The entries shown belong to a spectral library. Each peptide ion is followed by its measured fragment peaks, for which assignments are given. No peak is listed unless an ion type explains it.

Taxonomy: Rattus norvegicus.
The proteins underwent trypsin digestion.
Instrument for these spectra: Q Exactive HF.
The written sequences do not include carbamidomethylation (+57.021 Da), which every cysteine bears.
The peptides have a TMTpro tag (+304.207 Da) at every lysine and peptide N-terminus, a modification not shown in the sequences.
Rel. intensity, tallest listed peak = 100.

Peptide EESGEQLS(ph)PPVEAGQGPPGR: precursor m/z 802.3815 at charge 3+
-----
1) [175.12,13.2%] (y1)
2) [305.21,6.5%] (intact tag)
3) [426.25,12.7%] (y4)
4) [434.26,6.7%] (b1)
5) [483.27,17.5%] (y5)
6) [563.30,7.8%] (b2)
7) [650.33,11.9%] (b3)
8) [668.35,22.6%] (y7)
9) [707.35,18.8%] (b4)
10) [739.38,32.8%] (y8)
11) [808.40,6.7%] (a5)
12) [836.39,40.4%] (b5)
13) [868.43,36.8%] (y9)
14) [936.46,6.1%] (a6)
15) [964.45,40.7%] (b6)
16) [967.49,18.5%] (y10)
17) [1064.55,100.0%] (y11)
18) [1146.56,29.4%] (b8-H3PO4)
19) [1161.60,55.8%] (y12)
20) [1230.62,9.6%] (y13-H3PO4)
21) [1243.61,22.9%] (b9-H3PO4)
22) [1343.70,11.1%] (y14-H3PO4)
23) [1439.73,6.1%] (b11-H3PO4)
-----
Estimated probability: 99%

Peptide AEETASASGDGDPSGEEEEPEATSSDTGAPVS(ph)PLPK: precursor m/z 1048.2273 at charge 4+
-----
1) [227.10,5.0%] (internal EP)
2) [298.14,5.3%] (internal PEA)
3) [364.13,8.3%] (internal PVS(ph))
4) [371.16,8.0%] (internal PSGE)
5) [376.25,4.9%] (b1)
6) [451.32,8.4%] (y1)
7) [500.20,6.1%] (internal PSGEE)
8) [548.37,100.0%] (y2)
9) [629.24,5.6%] (internal PSGEEE)
10) [634.34,11.4%] (b3)
11) [661.46,5.2%] (y3)
12) [717.37,5.5%] (b4-H2O)
13) [735.38,15.2%] (b4)
14) [758.51,23.5%] (y4)
15) [788.41,6.8%] (b5-H2O)
16) [806.42,24.2%] (b5)
17) [827.53,23.4%] (y5-H3PO4)
18) [875.44,16.0%] (b6-H2O)
19) [893.45,18.7%] (b6)
20) [926.60,5.5%] (y6-H3PO4)
21) [946.48,12.1%] (b7-H2O)
22) [964.49,16.8%] (b7)
23) [1023.65,68.3%] (y7-H3PO4)
24) [1051.52,13.5%] (b8)
25) [1121.63,42.1%] (y7)
26) [1223.57,11.1%] (b10)
27) [1280.59,5.0%] (b11)
28) [1377.61,9.2%] (b12-H2O)
29) [1395.62,45.8%] (b12)
30) [1940.03,7.3%] (y17-H3PO4)
-----
Estimated probability: 99%